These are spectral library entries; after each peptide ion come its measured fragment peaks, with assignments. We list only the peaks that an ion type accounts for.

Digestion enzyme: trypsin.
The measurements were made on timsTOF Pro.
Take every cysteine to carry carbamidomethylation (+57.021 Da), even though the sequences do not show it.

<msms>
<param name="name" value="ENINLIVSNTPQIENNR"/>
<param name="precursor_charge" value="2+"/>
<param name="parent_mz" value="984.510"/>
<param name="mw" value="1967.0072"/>
<mz>1968.011 584.300 870.441 1172.564 1271.636 697.388 796.451 679.366 1085.530 471.218 976.002 532.244 1098.579 971.488 779.430 567.273 669.390 1385.716 566.298 403.208 1384.718 1155.536 975.500 556.310 645.332 453.205 357.175 806.428 778.435 883.490</mz>
<intensity>100 73 70 55 53 46 36 31 25 24 23 17 17 16 13 12 11 11 10 10 10 9 8 7 5 5 5 4 4 4</intensity>
<ann>"precursor" "b5" "y7" "y10" "y11" "b6" "b7" "b6-H2O" "y9" "b4" "precursor-NH3^2" "y4" "b10" "y8" "b7-NH3" "b5-NH3" "a6" "y12 13C" "b5-H2O" "y3" "y12" "y10-NH3" "precursor-H2O^2" "a5" "y5" "b4-H2O" "b3" "y14^2" "b7-H2O" "b8"</ann>
</msms>
Posterior probability: 99%

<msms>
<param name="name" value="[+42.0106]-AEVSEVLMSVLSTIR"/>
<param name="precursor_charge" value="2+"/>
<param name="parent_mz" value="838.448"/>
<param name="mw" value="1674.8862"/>
<mz>657.306 540.227 775.462 906.506 476.280 1118.652 411.185 342.162 1019.585 688.430 589.360 558.237 770.391 429.198 389.247 1334.722 901.430 243.094 639.292 1248.697 988.451 316.149 1247.696 501.791 1069.513 387.222 708.395</mz>
<intensity>100 86 86 69 54 50 45 36 31 30 30 23 20 19 17 16 10 10 7 6 6 5 5 5 5 5 5</intensity>
<ann>"b6" "b5-H2O" "y7" "y8" "y4" "y10" "b4-H2O" "b3" "y9" "y6" "y5" "b5" "b7" "b4" "y3" "y12" "b8" "b2" "b6-H2O" "y11 13C" "b9" "internal EVS" "y11" "y9-NH3^2" "b10-H2O" "internal SVLS" "y13-H2O^2"</ann>
</msms>
Posterior probability: 99%

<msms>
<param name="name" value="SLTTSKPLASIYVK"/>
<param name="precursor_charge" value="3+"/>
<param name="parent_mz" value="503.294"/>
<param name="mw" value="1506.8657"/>
<mz>890.534 680.395 645.356 609.356 522.325 409.243 369.212 1307.753 509.818</mz>
<intensity>100 37 28 22 21 21 18 12 9</intensity>
<ann>"y8" "y6" "internal PLASIY" "y5" "y4" "y3" "internal PLAS" "y12" "y9^2"</ann>
</msms>
Posterior probability: 99%